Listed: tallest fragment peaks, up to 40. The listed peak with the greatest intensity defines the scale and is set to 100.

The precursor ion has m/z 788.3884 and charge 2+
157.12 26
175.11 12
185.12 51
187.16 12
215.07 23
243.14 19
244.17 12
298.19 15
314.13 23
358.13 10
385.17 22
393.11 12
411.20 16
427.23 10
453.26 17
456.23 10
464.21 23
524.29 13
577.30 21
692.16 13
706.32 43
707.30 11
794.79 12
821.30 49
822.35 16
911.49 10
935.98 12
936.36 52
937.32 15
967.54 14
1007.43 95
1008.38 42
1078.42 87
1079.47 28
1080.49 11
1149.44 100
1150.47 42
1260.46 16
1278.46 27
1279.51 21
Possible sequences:
- LALEAAADDELASMR - 0.99
Intensity explained: 78%
Organism: Trichodesmium erythraeum
Measured neutral mass: 1574.762 Da
Residues whose order the peaks leave open: L1-A2, S13-M14
Marked peaks: a2 or y1-H2O = 157.12, y1 = 175.11, b2 = 185.12, b3 = 298.19, y3 = 393.11, y7++ = 411.20, b4 = 427.23, y4 = 464.21, y5 = 577.30, y6 = 706.32, y6 13C = 707.30, y7 = 821.30, y7 13C = 822.35, y8 = 936.36, y8 13C = 937.32, y9 = 1007.43, y9 13C = 1008.38, y10 = 1078.42, y10 13C = 1079.47, y11 = 1149.44, y11 13C = 1150.47, y12-H2O = 1260.46, y12 = 1278.46, y12 13C = 1279.51

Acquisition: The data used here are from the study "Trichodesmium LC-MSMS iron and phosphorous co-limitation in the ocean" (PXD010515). Sample origin: Trichodesmium erythraeum IMS101. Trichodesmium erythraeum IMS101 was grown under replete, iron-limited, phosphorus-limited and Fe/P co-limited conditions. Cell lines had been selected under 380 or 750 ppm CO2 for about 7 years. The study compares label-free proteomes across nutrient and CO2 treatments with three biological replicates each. Proteins were subjected to digestion with trypsin. Mass spectrometer used: Orbitrap Fusion. The fragment scans are low resolution (about ±0.5 m/z).